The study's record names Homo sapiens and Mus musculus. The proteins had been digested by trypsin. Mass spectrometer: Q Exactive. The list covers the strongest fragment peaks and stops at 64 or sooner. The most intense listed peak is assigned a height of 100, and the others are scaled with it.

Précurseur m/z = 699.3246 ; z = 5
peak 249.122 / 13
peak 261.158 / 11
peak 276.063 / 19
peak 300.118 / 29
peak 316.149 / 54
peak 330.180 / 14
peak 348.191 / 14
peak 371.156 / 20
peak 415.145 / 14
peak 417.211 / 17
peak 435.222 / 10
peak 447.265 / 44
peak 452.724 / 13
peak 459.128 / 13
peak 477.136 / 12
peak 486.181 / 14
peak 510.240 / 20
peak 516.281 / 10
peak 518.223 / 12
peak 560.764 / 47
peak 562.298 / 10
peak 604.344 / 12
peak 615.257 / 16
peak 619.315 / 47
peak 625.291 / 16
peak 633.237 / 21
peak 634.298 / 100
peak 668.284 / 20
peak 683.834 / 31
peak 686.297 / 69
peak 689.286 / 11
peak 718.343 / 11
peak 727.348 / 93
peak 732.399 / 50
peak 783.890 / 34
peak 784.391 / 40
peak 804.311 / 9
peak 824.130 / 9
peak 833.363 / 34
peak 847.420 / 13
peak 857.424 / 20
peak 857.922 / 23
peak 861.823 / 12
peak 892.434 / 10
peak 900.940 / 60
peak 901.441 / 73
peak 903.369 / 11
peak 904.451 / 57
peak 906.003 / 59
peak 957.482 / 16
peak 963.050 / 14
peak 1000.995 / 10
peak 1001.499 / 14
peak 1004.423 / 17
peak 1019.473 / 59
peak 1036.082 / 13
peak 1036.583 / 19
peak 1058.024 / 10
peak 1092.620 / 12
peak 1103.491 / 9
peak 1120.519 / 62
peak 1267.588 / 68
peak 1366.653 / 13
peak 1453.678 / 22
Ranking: {"SLDPSDAFNGVDC(cam)NSLSFLSVFTDGDLGDSGKR": "99%"}
Modified residues: carbamidomethylation on C13
Calculated mass: 3491.5787 Da
Precursor mass error: +2.3 ppm
Intensity explained: 85%
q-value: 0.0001
Fragment matches:
249.122,internal FT
261.158,internal FL
276.063,internal DC(cam)
300.118,internal DPS
316.149,b3
330.180,internal LSF-H2O
348.191,internal LSF
371.156,internal PSDA
415.145,internal DPSD
435.222,internal SLSF
447.265,y4
452.724,y9++
477.136,internal DC(cam)NS
510.240,y10++
518.223,internal PSDAF
560.764,y11++
562.298,y5
615.257,b6
619.315,y6
625.291,y12-H2O++
634.298,y12++
668.284,b7-H2O
683.834,y13++
686.297,b7
718.343,y14-H2O++
727.348,y14++
732.399,y7
783.890,y15++
784.391,y15++ isotope
833.363,b8
847.420,y8
857.424,y16++
857.922,y16++ isotope
892.434,y17-NH3++
900.940,y17++
901.441,y17++ isotope
904.451,y9
957.482,y18++
1000.995,y19++
1001.499,y19++ isotope
1004.423,b10
1019.473,y10
1058.024,y20++
1103.491,b11
1120.519,y11
1267.588,y12
1366.653,y13
1453.678,y14